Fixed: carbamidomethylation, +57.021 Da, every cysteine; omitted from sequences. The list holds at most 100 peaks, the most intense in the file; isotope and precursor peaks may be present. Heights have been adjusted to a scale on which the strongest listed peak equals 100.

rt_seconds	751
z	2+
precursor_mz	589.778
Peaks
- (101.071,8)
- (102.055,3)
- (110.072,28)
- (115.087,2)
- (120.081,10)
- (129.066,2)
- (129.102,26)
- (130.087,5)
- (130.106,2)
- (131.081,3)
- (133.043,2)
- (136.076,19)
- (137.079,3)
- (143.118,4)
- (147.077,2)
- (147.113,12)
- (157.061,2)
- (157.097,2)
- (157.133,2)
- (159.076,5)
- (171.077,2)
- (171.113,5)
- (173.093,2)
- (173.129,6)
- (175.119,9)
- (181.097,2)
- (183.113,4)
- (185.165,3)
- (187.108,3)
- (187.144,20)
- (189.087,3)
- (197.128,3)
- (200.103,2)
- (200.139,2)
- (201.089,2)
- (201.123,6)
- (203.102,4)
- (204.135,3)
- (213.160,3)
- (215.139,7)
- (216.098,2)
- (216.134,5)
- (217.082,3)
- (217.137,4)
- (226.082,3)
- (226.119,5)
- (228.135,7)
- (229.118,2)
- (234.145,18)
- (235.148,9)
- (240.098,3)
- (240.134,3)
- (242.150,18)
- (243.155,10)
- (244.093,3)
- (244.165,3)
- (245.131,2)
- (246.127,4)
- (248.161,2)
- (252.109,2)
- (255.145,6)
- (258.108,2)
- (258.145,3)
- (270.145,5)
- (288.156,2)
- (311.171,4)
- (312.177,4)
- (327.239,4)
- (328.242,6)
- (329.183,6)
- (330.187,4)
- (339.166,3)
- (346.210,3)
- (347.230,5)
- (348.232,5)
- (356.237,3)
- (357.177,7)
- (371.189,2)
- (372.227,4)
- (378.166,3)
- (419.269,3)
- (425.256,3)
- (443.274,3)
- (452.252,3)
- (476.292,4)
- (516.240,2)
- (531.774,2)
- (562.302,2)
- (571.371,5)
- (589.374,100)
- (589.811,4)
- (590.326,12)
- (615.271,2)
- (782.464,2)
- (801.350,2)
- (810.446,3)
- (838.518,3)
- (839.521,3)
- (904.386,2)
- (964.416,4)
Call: TIYWDDHTK
Confidence in the match: leaning, 75%
Close rivals: anything else (doubtful, 25%)
Measured neutral mass: 1177.541 Da
Peaks accounted for:
mz,ion
110.072,imm. H
129.102,y(1)-H2O
130.087,y(1)-NH3
130.106,y(1)-H2O isotope
136.076,imm. Y
137.079,imm. Y isotope
147.113,y(1)
187.144,a(2)
197.128,b(2)-H2O
215.139,b(2)
248.161,y(2)
615.271,y(5)
801.350,y(6)
964.416,y(7)

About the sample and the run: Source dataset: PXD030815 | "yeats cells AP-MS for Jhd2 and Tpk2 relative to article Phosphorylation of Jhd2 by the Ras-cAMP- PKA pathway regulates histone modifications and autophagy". The analysed material came from Saccharomyces cerevisiae. Sample conditions: material: affinity-purified protein complexes from cell lysate; medium: YPD rich medium; time: grown to OD600 1.0; extract: anti-FLAG or IgG bead affinity purification, on-bead trypsin digest. Digest: trypsin. The peptide ions were fragmented by HCD; the mass spectrometer was Q Exactive HF.